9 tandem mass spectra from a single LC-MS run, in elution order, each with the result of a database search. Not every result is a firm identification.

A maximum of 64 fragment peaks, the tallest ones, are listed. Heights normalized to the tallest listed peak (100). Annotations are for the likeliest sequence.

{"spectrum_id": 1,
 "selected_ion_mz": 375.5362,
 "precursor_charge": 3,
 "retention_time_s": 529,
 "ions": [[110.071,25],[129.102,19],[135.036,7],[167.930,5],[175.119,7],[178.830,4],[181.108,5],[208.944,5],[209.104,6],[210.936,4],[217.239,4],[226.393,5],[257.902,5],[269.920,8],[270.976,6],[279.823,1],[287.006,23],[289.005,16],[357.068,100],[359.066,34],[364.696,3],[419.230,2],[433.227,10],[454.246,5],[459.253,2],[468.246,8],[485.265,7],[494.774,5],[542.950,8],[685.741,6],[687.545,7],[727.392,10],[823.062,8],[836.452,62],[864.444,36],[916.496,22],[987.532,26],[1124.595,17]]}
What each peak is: no ion series assigned
Match: unidentified

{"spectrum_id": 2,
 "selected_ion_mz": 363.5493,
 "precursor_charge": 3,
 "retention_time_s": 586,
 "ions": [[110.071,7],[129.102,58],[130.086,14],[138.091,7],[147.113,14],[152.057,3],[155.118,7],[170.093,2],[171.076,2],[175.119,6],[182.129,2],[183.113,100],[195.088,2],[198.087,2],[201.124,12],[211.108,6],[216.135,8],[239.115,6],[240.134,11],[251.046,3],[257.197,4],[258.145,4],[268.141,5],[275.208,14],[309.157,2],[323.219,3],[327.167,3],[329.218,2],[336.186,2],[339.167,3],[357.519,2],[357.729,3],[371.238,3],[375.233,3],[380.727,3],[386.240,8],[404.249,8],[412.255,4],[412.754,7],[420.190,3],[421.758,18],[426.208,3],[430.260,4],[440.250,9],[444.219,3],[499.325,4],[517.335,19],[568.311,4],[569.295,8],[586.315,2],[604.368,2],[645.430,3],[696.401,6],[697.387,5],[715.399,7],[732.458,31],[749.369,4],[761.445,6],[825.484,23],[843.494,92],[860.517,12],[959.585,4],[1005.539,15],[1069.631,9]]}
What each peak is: 147.113 y1+; 275.208 y2+; 404.249 y3+; 517.335 y4+; 645.430 y5+; 323.219 y5++; 732.458 y6+; 860.517 y7+; 959.585 y8+; 129.102 y1-H2O+; 130.086 y1-NH3+; 257.197 y2-H2O+; 386.240 y3-H2O+; 499.325 y4-H2O+; 357.729 y6-H2O++; 843.494 y7-NH3+; 421.758 y7-H2O++; 211.108 b2-H2O+; 339.167 b3-H2O+; 201.124 a2+; 216.135 internal-SK; 240.134 internal-EK-H2O; 258.145 internal-EK; 329.218 internal-SKI
Match: EVQSKIEKK
Conf.: near certain, 99%
Modified residues: none
Intensity explained: 55%
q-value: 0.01

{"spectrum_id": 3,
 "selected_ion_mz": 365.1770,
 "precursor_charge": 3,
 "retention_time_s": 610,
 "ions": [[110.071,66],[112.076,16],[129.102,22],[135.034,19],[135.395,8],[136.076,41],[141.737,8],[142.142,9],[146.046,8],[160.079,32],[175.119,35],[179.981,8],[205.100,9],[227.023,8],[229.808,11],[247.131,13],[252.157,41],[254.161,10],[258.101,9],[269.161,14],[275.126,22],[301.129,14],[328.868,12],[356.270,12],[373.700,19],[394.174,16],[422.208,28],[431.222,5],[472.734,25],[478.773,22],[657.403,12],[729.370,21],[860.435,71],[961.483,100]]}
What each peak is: no ion series assigned
Match: not identified

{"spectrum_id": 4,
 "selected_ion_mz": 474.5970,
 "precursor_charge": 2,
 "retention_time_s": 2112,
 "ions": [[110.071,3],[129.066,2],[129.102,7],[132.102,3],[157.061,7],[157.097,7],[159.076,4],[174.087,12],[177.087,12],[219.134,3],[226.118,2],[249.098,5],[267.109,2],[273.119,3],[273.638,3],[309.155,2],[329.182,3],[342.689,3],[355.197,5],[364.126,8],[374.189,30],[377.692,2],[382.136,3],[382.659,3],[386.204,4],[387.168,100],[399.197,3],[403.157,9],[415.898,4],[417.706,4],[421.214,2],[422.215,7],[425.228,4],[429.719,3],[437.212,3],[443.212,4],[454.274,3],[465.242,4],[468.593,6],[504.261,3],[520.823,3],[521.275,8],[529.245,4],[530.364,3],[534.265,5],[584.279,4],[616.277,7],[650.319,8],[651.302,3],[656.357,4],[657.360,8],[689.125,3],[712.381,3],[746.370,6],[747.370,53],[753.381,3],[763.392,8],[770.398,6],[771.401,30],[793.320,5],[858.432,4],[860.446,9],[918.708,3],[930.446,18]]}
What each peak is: no ion series assigned
Match: no peptide assigned

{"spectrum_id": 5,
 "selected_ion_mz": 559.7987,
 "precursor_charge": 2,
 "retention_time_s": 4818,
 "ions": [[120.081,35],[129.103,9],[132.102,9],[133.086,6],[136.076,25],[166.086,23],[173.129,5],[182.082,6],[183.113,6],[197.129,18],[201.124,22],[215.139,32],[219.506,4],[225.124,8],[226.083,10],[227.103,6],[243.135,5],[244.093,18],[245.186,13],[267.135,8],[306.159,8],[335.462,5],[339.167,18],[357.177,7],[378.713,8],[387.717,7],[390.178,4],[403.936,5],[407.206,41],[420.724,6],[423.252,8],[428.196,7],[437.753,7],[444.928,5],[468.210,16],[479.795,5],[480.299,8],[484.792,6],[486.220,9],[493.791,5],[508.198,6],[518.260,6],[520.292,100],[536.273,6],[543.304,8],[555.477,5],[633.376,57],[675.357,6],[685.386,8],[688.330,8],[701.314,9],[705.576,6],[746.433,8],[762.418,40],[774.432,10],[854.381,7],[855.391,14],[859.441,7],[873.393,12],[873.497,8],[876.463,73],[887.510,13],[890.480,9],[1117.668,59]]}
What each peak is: 306.159 y2+; 407.206 y3+; 520.292 y4+; 633.376 y5+; 762.418 y6+; 876.463 y7+; 243.135 b2+; 357.177 b3+; 486.220 b4+; 390.178 y3-NH3+; 859.441 y7-NH3+; 225.124 b2-H2O+; 339.167 b3-H2O+; 468.210 b4-H2O+; 215.139 a2+; 226.083 internal-NE-H2O; 244.093 internal-NE
Match: ELNEIITRM
Conf.: near certain, 98%
Modified residues: none
Intensity explained: 49%
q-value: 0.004

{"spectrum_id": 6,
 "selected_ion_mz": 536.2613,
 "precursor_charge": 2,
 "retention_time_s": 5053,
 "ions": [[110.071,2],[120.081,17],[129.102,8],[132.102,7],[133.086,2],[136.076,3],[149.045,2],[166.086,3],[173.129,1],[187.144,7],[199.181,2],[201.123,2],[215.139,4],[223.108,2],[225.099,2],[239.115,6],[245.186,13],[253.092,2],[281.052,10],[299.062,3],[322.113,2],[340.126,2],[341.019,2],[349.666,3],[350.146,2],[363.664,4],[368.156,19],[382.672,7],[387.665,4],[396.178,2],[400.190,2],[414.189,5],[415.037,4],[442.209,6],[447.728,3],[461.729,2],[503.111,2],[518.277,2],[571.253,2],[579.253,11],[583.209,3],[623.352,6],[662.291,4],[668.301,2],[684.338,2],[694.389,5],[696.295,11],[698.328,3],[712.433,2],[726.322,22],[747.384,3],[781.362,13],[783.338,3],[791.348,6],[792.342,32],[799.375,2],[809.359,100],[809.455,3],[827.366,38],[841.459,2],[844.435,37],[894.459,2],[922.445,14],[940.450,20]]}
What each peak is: 132.102 y1+; 245.186 y2+; 225.099 b2+; 340.126 b3+; 583.209 b5+; 696.295 b6+; 322.113 b3-H2O+; 668.301 a6+; 110.071 immonium H
Match: SHDQDIMLL
Conf.: very likely, 85%
Competing matches: anything else (long shot, 15%)
Modified residues: none
Intensity explained: 8%
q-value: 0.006
Probable second peptide in the scan: THEPNFTII (2+, m/z 536.28): 239.115 b2+; 368.156 b3+; 579.253 b5+; 726.322 b6+; 827.366 b7+; 940.450 b8+

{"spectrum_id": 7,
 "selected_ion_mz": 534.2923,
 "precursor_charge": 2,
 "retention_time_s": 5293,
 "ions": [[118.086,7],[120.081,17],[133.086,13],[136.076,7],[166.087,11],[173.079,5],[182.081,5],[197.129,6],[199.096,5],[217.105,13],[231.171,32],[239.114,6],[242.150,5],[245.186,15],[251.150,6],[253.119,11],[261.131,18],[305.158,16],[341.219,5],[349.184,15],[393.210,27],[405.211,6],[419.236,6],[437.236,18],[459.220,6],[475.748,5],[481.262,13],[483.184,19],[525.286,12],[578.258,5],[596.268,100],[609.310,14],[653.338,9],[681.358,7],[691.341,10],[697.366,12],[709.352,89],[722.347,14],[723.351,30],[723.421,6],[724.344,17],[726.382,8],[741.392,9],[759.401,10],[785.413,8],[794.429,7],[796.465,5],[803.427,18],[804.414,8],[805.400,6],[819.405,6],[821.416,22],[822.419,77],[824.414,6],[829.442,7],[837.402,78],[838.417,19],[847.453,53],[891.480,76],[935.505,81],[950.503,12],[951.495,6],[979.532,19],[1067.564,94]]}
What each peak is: 118.086 y1+; 231.171 y2+; 239.114 b2+; 483.184 b4+; 596.268 b5+; 709.352 b6+; 950.503 b8+; 475.748 b8++; 341.219 y3-H2O+; 578.258 b5-H2O+; 691.341 b6-H2O+; 819.405 b7-H2O+; 681.358 a6+; 525.286 precursor-H2O++
Match: THDELIQLV
Conf.: near certain, 98%
Modified residues: none
Intensity explained: 25%
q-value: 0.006

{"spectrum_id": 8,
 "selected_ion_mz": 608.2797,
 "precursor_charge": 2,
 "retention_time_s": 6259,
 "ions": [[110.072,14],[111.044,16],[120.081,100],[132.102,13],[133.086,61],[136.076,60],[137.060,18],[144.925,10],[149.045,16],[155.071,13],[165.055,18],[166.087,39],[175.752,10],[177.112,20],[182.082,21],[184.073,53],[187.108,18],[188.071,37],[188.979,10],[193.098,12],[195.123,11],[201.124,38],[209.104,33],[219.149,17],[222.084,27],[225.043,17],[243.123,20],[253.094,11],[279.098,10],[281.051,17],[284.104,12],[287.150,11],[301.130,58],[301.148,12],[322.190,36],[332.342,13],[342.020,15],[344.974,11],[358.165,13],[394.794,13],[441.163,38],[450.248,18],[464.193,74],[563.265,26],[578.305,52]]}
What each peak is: 166.087 y1+; 301.130 b2+; 464.193 b3+; 563.265 b4+; 110.072 immonium H; 120.081 immonium F; 136.076 immonium Y
Match: YHYVMENLF
Conf.: toss-up, 50%
Competing matches: anything else (toss-up, 50%)

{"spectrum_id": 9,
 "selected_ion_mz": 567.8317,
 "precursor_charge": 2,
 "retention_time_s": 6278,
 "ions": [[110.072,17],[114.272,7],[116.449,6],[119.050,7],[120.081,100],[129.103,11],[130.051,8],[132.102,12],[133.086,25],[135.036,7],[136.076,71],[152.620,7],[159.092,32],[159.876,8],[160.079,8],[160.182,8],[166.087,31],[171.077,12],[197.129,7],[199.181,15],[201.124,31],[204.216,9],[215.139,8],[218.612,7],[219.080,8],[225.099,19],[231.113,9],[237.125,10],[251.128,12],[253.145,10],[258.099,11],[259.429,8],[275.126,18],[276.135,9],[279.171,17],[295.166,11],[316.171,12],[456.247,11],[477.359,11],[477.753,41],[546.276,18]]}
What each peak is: no ion series assigned
Match: unidentified

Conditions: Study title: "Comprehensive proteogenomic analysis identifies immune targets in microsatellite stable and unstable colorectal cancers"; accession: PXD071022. Sample: Homo sapiens. Sample conditions: material: primary tumor tissue (colon); clinical group: colorectal adenocarcinoma; extract: HLA class I peptides (W6/32 immunoprecipitation). There was no protease digestion in this experiment. The mass spectrometer used for acquisition was Orbitrap Ascend.